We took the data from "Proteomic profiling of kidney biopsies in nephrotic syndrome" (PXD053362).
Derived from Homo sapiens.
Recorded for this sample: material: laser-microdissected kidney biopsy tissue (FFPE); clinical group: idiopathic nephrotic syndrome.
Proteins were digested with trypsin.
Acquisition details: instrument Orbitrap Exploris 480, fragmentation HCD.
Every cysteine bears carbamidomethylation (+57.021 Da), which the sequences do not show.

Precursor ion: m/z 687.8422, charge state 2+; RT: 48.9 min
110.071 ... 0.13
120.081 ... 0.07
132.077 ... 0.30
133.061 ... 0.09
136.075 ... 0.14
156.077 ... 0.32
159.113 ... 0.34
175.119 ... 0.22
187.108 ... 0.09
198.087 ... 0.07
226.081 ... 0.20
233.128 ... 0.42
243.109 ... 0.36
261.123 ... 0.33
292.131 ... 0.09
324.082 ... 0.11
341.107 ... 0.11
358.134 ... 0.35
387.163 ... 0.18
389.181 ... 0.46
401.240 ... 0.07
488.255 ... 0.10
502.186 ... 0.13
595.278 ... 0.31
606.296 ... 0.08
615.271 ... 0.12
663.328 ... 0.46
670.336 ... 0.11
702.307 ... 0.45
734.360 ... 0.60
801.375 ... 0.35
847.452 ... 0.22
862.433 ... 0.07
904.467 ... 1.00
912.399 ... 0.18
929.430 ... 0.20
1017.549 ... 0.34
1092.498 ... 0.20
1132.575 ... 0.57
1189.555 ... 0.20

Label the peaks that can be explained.
ion	m/z
y1	175.12
y5	606.30
y6	663.33
y7	734.36
y8	847.45
y9	904.47
y10	1017.55
y11	1132.58
b2	243.11
b3	358.13
b2-NH3	226.08
b3-NH3	341.11

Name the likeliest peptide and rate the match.
NQDLGLAGSCLAR [confident, 99%]

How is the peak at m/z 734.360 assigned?
Ion y7 is the peak at m/z 734.360: the last 7 residues (AGSCLAR), charge 1+.

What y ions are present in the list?
y1, y5, y6, y7, y8, y9, y10 and y11.

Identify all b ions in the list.
b2 and b3.